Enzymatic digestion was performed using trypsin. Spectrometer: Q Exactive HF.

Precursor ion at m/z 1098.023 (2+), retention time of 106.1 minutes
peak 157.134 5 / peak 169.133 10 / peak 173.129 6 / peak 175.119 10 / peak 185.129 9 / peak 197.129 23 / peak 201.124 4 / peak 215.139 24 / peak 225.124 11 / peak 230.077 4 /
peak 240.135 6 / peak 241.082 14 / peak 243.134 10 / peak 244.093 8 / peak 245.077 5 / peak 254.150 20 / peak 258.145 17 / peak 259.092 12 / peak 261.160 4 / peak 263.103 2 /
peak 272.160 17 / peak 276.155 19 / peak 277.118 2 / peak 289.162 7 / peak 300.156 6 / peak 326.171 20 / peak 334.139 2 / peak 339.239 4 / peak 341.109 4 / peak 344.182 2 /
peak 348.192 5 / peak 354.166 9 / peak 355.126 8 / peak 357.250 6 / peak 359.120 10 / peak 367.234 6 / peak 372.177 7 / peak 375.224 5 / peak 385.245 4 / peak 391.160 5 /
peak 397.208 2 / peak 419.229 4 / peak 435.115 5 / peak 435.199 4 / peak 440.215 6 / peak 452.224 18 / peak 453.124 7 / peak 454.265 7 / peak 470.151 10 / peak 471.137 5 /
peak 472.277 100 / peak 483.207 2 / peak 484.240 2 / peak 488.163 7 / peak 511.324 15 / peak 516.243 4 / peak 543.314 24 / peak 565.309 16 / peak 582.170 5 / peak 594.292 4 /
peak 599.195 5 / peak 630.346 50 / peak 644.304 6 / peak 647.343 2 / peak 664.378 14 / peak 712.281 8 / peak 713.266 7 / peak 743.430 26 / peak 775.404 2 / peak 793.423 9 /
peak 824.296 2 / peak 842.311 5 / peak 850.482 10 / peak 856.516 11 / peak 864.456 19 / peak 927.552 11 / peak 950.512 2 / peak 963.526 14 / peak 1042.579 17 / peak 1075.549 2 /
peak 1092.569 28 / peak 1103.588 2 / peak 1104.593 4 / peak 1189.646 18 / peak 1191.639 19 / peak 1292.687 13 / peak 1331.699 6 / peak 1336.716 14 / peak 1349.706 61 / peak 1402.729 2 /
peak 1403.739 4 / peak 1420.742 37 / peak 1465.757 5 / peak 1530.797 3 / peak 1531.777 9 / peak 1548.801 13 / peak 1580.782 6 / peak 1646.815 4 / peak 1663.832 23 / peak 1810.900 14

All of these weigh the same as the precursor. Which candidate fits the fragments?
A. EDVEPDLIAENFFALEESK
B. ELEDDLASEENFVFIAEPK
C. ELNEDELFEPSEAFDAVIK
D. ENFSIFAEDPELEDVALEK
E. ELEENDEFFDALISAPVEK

E; ELEENDEFFDALISAPVEK. The number of matched b and y ions is 1 for A, 2 for B, 2 for C, 3 for D and 15 for E.

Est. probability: 0.99
Peak identities: 276.155 y2; 375.224 y3; 472.277 y4; 543.314 y5; 630.346 y6; 743.430 y7; 856.516 y8; 927.552 y9; 1042.579 y10; 1189.646 y11; 1336.716 y12; 1465.757 y13; 1580.782 y14; 243.134 b2; 372.177 b3; 258.145 y2-H2O; 454.265 y4-H2O; 225.124 b2-H2O; 354.166 b3-H2O; 483.207 b4-H2O; 712.281 b6-H2O; 713.266 b6-NH3; 842.311 b7-NH3; 215.139 a2; 344.182 a3; 300.156 int. DAL; 326.171 int. PVE; 334.139 int. FDA; 341.109 int. END-H2O; 359.120 int. END; 397.208 int. APVE; 488.163 int. EEND
Probable co-eluting peptide: LASLFDQAGTVEVAEVIYNR [z=2] - 175.119 y1; 185.129 b2; 272.160 b3; 289.162 y2; 385.245 b4; 452.224 y3; 565.309 y4; 647.343 b6; 664.378 y5; 775.404 b7; 793.423 y6; 864.456 y7; 963.526 y8; 1092.569 y9; 1191.639 y10; 1292.687 y11; 1349.706 y12; 1402.729 b14; 1420.742 y13; 1548.801 y14; 1663.832 y15; 1810.900 y16